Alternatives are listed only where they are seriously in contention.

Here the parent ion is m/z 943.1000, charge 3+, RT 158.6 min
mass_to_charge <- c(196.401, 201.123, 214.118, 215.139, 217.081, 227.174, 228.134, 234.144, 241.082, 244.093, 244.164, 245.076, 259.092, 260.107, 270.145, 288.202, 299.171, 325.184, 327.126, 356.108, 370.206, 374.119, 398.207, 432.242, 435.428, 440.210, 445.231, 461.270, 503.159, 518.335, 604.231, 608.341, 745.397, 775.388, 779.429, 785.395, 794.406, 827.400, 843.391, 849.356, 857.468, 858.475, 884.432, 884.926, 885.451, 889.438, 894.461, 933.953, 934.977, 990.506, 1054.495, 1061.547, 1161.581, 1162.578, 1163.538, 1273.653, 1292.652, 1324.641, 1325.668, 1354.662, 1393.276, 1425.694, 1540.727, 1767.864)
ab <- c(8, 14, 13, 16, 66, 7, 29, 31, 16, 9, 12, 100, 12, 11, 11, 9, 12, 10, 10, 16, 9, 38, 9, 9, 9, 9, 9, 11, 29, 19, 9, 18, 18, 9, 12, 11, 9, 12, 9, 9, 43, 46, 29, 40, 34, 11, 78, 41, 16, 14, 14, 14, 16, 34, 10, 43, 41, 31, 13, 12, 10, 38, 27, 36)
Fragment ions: {"234.144": "y2 +SK", "461.270": "y4 +QV", "608.341": "y5 +F", "745.397": "y6 +H", "858.475": "y7 +L", "1161.581": "y10 +TSD", "1324.641": "y11 +Y", "1425.694": "y12 +T", "1540.727": "y13 +D", "827.400": "y14 2+ +L", "1767.864": "y15 +N", "884.432": "y15 2+", "933.953": "y16 2+ +V", "990.506": "y17 2+ +L", "1162.578": "y20 2+ +DQT", "245.076": "b2 +DE", "374.119": "b3 +E", "503.159": "b4 +E", "356.108": "b3-H2O", "217.081": "a2", "214.118": "internal VN", "215.139": "internal TL", "228.134": "internal NL", "241.082": "internal EE-H2O", "244.093": "internal DQ", "259.092": "internal EE", "884.926": "y15 2+ isotope"}
Putative peptide: DEEEDQTLVNLDTYTSDLHFQVSK as its M+1 isotope [fairly confident, 85%]; alternatively DEEEDQ(deam)TLVNLDTYTSDLHFQVSK [doubtful, 5%]
Either deamidation, or the instrument picked a heavier isotope.
Modified residues: none
Species: Homo sapiens
Measured neutral mass: 2826.278 Da (M+1 peak)

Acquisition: The analysed material came from Homo sapiens. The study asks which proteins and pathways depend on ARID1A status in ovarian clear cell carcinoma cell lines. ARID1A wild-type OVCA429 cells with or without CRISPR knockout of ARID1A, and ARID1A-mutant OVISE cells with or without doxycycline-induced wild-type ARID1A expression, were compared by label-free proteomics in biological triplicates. Sample conditions: material: cultured cells; medium: RPMI 1640 with 10% fetal calf serum. Digestion of the proteins employed trypsin. The peptide ions were fragmented by HCD.